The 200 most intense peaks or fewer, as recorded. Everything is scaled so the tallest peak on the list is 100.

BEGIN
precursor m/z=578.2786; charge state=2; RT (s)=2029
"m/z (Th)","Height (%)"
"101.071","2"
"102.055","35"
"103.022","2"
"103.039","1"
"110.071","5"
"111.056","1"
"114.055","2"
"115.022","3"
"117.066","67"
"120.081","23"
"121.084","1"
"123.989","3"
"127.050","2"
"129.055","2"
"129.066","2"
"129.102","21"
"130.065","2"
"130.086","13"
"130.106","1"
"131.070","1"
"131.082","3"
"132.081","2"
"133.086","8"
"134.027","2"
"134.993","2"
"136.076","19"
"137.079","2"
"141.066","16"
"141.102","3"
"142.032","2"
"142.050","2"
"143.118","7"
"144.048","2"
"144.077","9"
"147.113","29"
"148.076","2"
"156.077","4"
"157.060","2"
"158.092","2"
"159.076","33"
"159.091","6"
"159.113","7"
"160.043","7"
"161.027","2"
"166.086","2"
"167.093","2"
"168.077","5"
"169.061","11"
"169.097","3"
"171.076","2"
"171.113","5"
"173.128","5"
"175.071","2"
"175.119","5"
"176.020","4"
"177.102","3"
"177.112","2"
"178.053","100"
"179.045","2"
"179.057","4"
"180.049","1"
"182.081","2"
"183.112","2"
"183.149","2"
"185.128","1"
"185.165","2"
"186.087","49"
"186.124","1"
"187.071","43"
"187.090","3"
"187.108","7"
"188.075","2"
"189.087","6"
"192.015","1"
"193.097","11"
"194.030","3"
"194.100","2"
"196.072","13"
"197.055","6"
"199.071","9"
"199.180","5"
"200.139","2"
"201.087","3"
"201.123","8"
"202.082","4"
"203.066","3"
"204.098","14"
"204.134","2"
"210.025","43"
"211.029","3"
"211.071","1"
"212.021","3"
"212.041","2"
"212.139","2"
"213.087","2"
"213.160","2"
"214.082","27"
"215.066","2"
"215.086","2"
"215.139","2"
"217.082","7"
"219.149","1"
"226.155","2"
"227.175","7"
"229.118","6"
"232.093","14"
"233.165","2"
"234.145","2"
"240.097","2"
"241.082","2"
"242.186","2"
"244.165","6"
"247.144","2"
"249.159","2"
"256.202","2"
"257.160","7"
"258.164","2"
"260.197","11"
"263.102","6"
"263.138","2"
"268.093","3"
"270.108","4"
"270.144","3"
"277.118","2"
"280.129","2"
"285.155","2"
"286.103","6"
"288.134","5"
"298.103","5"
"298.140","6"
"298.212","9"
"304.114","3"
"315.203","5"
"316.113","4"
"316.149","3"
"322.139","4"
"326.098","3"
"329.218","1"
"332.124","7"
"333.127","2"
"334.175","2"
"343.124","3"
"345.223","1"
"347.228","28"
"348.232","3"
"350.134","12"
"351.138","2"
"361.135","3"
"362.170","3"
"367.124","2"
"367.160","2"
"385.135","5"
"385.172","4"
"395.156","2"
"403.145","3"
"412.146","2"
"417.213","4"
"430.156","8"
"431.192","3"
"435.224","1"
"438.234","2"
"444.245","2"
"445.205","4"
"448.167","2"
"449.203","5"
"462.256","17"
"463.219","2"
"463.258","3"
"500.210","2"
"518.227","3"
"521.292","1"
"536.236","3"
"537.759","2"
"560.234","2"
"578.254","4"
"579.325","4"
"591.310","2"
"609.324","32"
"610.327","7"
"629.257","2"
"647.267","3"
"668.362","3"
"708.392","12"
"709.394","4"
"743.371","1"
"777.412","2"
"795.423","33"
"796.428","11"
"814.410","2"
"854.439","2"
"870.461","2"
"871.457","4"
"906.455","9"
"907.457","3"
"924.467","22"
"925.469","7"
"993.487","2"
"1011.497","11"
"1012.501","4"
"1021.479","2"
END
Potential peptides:
1. [Carbamidomethyl]-SSESVFDSLK - moderate, 80%
Annotated peaks: {"117.066": "a1", "102.055": "immonium E", "795.423": "y7", "609.324": "y5", "147.113": "y1", "347.228": "y3", "214.082": "b2-H2O", "120.081": "immonium F", "924.467": "y8", "129.102": "y1-H2O", "462.256": "y4", "232.093": "b2", "204.098": "a2", "130.086": "y1-NH3", "708.392": "y6", "350.134": "int FDS", "796.428": "y7 isotope", "1011.497": "y9", "260.197": "y2", "906.455": "y8-H2O", "430.156": "b4-H2O", "925.469": "y8 isotope", "610.327": "y5 isotope", "332.124": "int FDS-H2O", "298.140": "int ESV-H2O", "286.103": "int SES-H2O", "449.203": "int SVFD", "1012.501": "y9 isotope", "709.394": "y6 isotope", "343.124": "b3-H2O", "362.170": "int VFD", "907.457": "y8-H2O isotope", "463.258": "y4 isotope", "304.114": "int SES", "348.232": "y3 isotope", "361.135": "b3", "316.149": "int ESV", "993.487": "y9-H2O", "463.219": "int ESVF", "444.245": "y4-H2O", "777.412": "y7-H2O", "334.175": "int SVF", "591.310": "y5-H2O", "215.086": "b2-H2O isotope", "448.167": "b4", "242.186": "y2-H2O", "351.138": "int FDS isotope", "333.127": "int FDS-H2O isotope", "130.106": "y1-H2O isotope", "121.084": "immonium F isotope", "329.218": "y3-H2O"}

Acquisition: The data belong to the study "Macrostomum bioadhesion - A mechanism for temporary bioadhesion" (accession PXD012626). Derived from Macrostomum lignano. For digestion, trypsin was used. Run on Q Exactive, fragmented with HCD.